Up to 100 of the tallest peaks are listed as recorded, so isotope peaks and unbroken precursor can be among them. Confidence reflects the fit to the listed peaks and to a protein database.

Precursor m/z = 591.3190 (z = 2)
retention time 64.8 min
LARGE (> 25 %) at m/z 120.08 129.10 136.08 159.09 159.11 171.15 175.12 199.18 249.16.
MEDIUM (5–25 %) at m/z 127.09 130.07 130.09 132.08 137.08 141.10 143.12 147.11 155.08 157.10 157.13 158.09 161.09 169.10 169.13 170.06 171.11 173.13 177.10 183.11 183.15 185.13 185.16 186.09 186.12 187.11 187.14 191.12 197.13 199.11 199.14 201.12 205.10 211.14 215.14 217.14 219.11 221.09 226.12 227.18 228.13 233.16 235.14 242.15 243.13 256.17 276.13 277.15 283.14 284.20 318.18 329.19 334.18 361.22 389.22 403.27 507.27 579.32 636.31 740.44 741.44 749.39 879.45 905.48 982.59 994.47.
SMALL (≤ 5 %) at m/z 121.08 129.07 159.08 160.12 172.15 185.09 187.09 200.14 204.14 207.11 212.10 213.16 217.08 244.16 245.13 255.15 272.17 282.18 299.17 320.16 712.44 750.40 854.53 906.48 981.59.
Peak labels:
ion	m/z
y1+	175.12
y4+	507.27
y5+	636.31
y6+	749.39
y8+	905.48
b2+	277.15
b3+	334.18
y1-NH3+	158.09
a2+	249.16
int YGV	320.16
imm(F)	120.08
imm(Y)	136.08
imm(F) iso1	121.08
imm(Y) iso1	137.08
y6+ iso1	750.40
y8+ iso1	906.48
Leading candidate: IYGVLEGQFR
Certainty: almost certain
PTMs: none
Calculated monoisotopic mass: 1180.6241 Da
Precursor error: -0.5 ppm
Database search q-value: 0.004
Observed mass: 1180.623 Da

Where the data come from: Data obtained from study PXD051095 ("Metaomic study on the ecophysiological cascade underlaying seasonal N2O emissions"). Experimental condition: organism: wastewater treatment plant microbial community; extract: total protein, tryptic peptides. Enzyme: trypsin. Instrument = Q Exactive Plus; fragmentation = HCD.